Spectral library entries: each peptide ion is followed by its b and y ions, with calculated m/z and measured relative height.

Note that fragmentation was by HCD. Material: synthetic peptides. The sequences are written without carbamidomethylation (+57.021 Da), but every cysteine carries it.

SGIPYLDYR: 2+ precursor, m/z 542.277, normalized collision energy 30
m/z=145.061; abundance=27; id=b2
m/z=175.119; abundance=23; id=y1
m/z=258.145; abundance=66; id=b3
m/z=338.182; abundance=430; id=y2
m/z=355.198; abundance=3; id=b4
m/z=365.182; abundance=4; id=y5(2+)
m/z=413.708; abundance=793; id=y6(2+)
m/z=453.209; abundance=59; id=y3
m/z=470.250; abundance=10; id=y7(2+)
m/z=518.261; abundance=3; id=b5
m/z=566.293; abundance=224; id=y4
m/z=729.357; abundance=208; id=y5
m/z=826.409; abundance=999; id=y6

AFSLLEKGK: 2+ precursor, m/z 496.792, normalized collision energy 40
m/z=147.113; abundance=999; id=y1
m/z=204.134; abundance=643; id=y2
m/z=219.113; abundance=591; id=b2
m/z=306.145; abundance=226; id=b3
m/z=332.229; abundance=652; id=y3
m/z=461.272; abundance=448; id=y4
m/z=461.274; abundance=448; id=y8(2+)
m/z=574.356; abundance=486; id=y5
m/z=687.440; abundance=201; id=y6
m/z=774.472; abundance=561; id=y7

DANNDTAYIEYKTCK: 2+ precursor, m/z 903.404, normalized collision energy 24
m/z=147.113; abundance=111; id=y1
m/z=187.071; abundance=129; id=b2
m/z=301.114; abundance=165; id=b3
m/z=307.143; abundance=236; id=y2
m/z=408.191; abundance=582; id=y3
m/z=415.157; abundance=187; id=b4
m/z=530.184; abundance=441; id=b5
m/z=536.286; abundance=329; id=y4
m/z=631.232; abundance=272; id=b6
m/z=638.816; abundance=43; id=y10(2+)
m/z=696.329; abundance=46; id=y11(2+)
m/z=699.349; abundance=643; id=y5
m/z=702.269; abundance=281; id=b7
m/z=753.351; abundance=314; id=y12(2+)
m/z=810.372; abundance=999; id=y13(2+)
m/z=828.392; abundance=971; id=y6
m/z=845.891; abundance=650; id=y14(2+)
m/z=865.332; abundance=261; id=b8
m/z=941.476; abundance=742; id=y7
m/z=978.416; abundance=188; id=b9
m/z=1104.539; abundance=911; id=y8
m/z=1107.459; abundance=140; id=b10
m/z=1175.577; abundance=598; id=y9
m/z=1270.522; abundance=54; id=b11
m/z=1276.624; abundance=521; id=y10
m/z=1391.651; abundance=243; id=y11
m/z=1499.665; abundance=31; id=b13
m/z=1505.694; abundance=36; id=y12

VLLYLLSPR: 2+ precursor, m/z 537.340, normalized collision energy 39
m/z=175.119; abundance=126; id=y1
m/z=213.160; abundance=854; id=b2
m/z=272.172; abundance=151; id=y2
m/z=326.244; abundance=145; id=b3
m/z=359.204; abundance=252; id=y3
m/z=472.288; abundance=541; id=y4
m/z=489.307; abundance=23; id=b4
m/z=585.372; abundance=758; id=y5
m/z=748.435; abundance=999; id=y6
m/z=861.519; abundance=856; id=y7
m/z=974.603; abundance=101; id=y8

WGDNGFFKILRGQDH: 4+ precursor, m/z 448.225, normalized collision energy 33
m/z=156.077; abundance=999; id=y1
m/z=244.108; abundance=50; id=b2
m/z=271.104; abundance=147; id=y2
m/z=306.646; abundance=40; id=y5(2+)
m/z=322.854; abundance=14; id=y8(3+)
m/z=359.135; abundance=41; id=b3
m/z=363.188; abundance=197; id=y6(2+)
m/z=371.877; abundance=117; id=y9(3+)
m/z=419.730; abundance=716; id=y7(2+)
m/z=420.900; abundance=59; id=y10(3+)
m/z=439.907; abundance=169; id=y11(3+)
m/z=477.921; abundance=158; id=y12(3+)
m/z=483.778; abundance=588; id=y8(2+)
m/z=516.264; abundance=100; id=y13(3+)
m/z=535.271; abundance=235; id=y14(3+)
m/z=557.312; abundance=744; id=y9(2+)
m/z=612.285; abundance=95; id=y5
m/z=630.846; abundance=165; id=y10(2+)
m/z=659.357; abundance=309; id=y11(2+)
m/z=716.378; abundance=163; id=y12(2+)
m/z=725.369; abundance=310; id=y6
m/z=838.453; abundance=281; id=y7
m/z=966.548; abundance=77; id=y8
m/z=1113.616; abundance=32; id=y9

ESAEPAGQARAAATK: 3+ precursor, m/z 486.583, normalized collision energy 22
m/z=147.113; abundance=3; id=y1
m/z=217.082; abundance=13; id=b2
m/z=248.160; abundance=2; id=y2
m/z=288.119; abundance=10; id=b3
m/z=309.190; abundance=1; id=y6(2+)
m/z=319.198; abundance=1; id=y3
m/z=344.709; abundance=5; id=y7(2+)
m/z=408.738; abundance=3; id=y8(2+)
m/z=417.162; abundance=12; id=b4
m/z=437.249; abundance=40; id=y9(2+)
m/z=461.272; abundance=1; id=y5
m/z=472.767; abundance=30; id=y10(2+)
m/z=514.214; abundance=1; id=b5
m/z=521.294; abundance=999; id=y11(2+)
m/z=585.815; abundance=48; id=y12(2+)
m/z=617.373; abundance=1; id=y6
m/z=621.333; abundance=71; id=y13(2+)
m/z=664.849; abundance=14; id=y14(2+)
m/z=873.490; abundance=1; id=y9
m/z=944.527; abundance=1; id=y10

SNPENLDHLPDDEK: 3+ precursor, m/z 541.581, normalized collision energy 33
m/z=147.113; abundance=158; id=y1
m/z=202.082; abundance=544; id=b2
m/z=276.155; abundance=404; id=y2
m/z=302.135; abundance=41; id=y5(2+)
m/z=358.677; abundance=15; id=y6(2+)
m/z=391.182; abundance=151; id=y3
m/z=427.206; abundance=40; id=y7(2+)
m/z=484.720; abundance=41; id=y8(2+)
m/z=506.209; abundance=47; id=y4
m/z=541.262; abundance=36; id=y9(2+)
m/z=598.283; abundance=176; id=y10(2+)
m/z=603.262; abundance=924; id=y5
m/z=662.804; abundance=155; id=y11(2+)
m/z=711.331; abundance=999; id=y12(2+)
m/z=716.346; abundance=176; id=y6
m/z=853.405; abundance=132; id=y7
m/z=968.432; abundance=121; id=y8
m/z=1081.516; abundance=35; id=y9
m/z=1195.559; abundance=74; id=y10
m/z=1324.602; abundance=16; id=y11

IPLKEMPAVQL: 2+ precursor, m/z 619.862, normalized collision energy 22
m/z=132.102; abundance=15; id=y1
m/z=211.144; abundance=28; id=b2
m/z=260.160; abundance=429; id=y2
m/z=324.228; abundance=16; id=b3
m/z=359.229; abundance=65; id=y3
m/z=440.752; abundance=24; id=b8(2+)
m/z=490.286; abundance=187; id=b9(2+)
m/z=527.319; abundance=172; id=y5
m/z=554.315; abundance=999; id=b10(2+)
m/z=563.320; abundance=374; id=y10(2+)
m/z=581.366; abundance=21; id=b5
m/z=658.359; abundance=23; id=y6
m/z=712.406; abundance=171; id=b6
m/z=880.496; abundance=158; id=b8
m/z=915.497; abundance=18; id=y8
m/z=979.565; abundance=740; id=b9
m/z=1028.581; abundance=37; id=y9
m/z=1107.623; abundance=42; id=b10
m/z=1125.634; abundance=24; id=y10

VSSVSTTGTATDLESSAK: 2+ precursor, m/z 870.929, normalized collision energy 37
m/z=147.113; abundance=198; id=y1
m/z=187.108; abundance=809; id=b2
m/z=218.150; abundance=182; id=y2
m/z=274.140; abundance=524; id=b3
m/z=305.182; abundance=315; id=y3
m/z=373.208; abundance=95; id=b4
m/z=392.214; abundance=999; id=y4
m/z=460.240; abundance=39; id=b5
m/z=521.257; abundance=541; id=y5
m/z=634.341; abundance=613; id=y6
m/z=749.368; abundance=330; id=y7
m/z=850.415; abundance=432; id=y8
m/z=921.452; abundance=343; id=y9
m/z=1022.500; abundance=183; id=y10
m/z=1079.521; abundance=530; id=y11
m/z=1180.569; abundance=325; id=y12
m/z=1281.617; abundance=165; id=y13
m/z=1368.649; abundance=334; id=y14
m/z=1554.749; abundance=25; id=y16